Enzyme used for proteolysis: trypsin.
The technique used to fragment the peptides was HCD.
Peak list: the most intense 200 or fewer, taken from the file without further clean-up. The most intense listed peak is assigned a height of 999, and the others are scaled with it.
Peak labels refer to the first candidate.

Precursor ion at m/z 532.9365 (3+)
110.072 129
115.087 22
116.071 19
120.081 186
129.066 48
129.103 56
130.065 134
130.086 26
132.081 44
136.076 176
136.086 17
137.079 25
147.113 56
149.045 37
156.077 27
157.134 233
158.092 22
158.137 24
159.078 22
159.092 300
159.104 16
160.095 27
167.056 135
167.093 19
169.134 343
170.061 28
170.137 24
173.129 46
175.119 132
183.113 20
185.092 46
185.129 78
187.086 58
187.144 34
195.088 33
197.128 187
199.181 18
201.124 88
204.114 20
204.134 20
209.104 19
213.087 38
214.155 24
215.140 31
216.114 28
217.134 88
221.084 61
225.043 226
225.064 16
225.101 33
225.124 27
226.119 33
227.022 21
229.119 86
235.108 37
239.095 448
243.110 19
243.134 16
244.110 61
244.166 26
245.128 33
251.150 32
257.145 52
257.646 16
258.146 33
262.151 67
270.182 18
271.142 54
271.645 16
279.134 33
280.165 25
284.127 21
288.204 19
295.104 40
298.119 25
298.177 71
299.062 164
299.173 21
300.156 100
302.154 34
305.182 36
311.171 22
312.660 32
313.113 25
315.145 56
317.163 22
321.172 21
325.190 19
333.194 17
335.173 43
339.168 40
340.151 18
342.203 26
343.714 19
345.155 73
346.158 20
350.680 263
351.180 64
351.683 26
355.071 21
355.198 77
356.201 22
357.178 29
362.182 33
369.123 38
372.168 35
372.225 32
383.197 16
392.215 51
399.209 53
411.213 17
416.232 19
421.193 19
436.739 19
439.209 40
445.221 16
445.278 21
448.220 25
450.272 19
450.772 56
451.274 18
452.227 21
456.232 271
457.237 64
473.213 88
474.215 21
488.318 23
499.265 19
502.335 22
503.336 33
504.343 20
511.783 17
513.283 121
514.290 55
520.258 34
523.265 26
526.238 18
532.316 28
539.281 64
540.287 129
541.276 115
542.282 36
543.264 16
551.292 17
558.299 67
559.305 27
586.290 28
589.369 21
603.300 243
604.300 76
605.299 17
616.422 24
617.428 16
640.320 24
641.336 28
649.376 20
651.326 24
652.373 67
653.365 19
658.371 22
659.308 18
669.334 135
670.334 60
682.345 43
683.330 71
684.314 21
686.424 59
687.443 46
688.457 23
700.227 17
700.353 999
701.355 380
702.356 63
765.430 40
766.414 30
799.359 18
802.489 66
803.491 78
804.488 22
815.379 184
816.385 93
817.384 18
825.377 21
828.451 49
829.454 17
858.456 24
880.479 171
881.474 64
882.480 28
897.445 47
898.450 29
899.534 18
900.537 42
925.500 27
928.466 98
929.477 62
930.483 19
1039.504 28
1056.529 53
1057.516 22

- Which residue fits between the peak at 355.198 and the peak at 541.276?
  Difference 186.078, in line with tryptophan (W) (residue mass 186.079).

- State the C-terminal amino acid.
  Arginine, symbol R.

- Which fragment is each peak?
    175.119 y(1)
  262.151 y(2)
  399.209 y(3)
  456.232 y(4)
  603.300 y(5)
  302.154 y(5)++
  700.353 y(6)
  350.680 y(6)++
  815.379 y(7)
  928.466 y(8)
  1056.529 y(9)
  197.128 b(2)
  298.177 b(3)
  355.198 b(4)
  541.276 b(5)
  669.334 b(6)
  897.445 b(8)
  158.092 y(1)-NH3
  439.209 y(4)-NH3
  682.345 y(6)-H2O
  683.330 y(6)-NH3
  1039.504 y(9)-NH3
  280.165 b(3)-H2O
  523.265 b(5)-H2O
  651.326 b(6)-H2O
  169.134 a(2)
  270.182 a(3)
  513.283 a(5)
  641.336 a(6)
  159.078 int. TG
  167.093 int. GH-CO
  173.129 int. VT-CO
  183.113 int. VT-H2O
  185.092 int. DP-CO
  195.088 int. GH
  201.124 int. VT
  213.087 int. DP
  216.114 int. GW-CO
  217.134 int. PF-CO
  229.119 int. ID
  244.110 int. GW
  245.128 int. PF
  258.146 int. VTG
  315.145 int. WQ
  345.155 int. TGW
  357.178 int. QID
  372.168 int. GWQ
  473.213 int. TGWQ
  526.238 int. PFGHS
  110.072 imm H
  120.081 imm F
  159.092 imm W
  160.095 imm W iso1
  170.137 a(2) iso1
  346.158 int. TGW iso1
  351.180 y(6)++ iso1
  351.683 y(6)++ iso2
  356.201 b(4) iso1
  457.237 y(4) iso1
  474.215 int. TGWQ iso1
  514.290 a(5) iso1
  542.282 b(5) iso1
  604.300 y(5) iso1
  605.299 y(5) iso2
  670.334 b(6) iso1
  701.355 y(6) iso1
  702.356 y(6) iso2
  816.385 y(7) iso1
  817.384 y(7) iso2
  898.450 b(8) iso1
  929.477 y(8) iso1
  930.483 y(8) iso2

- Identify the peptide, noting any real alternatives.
  PVTGWQIDPFGHSR
ID confidence: confident, 99%

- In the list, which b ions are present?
  b2, b3, b4, b5, b6 and b8.

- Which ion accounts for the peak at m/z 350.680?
  Ion: y(6)++. m/z: 350.680. Corresponds to the last 6 residues (PFGHSR), charge 2+.

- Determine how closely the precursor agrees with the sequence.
  Theoretical m/z 532.9354; mass error +2.0 ppm.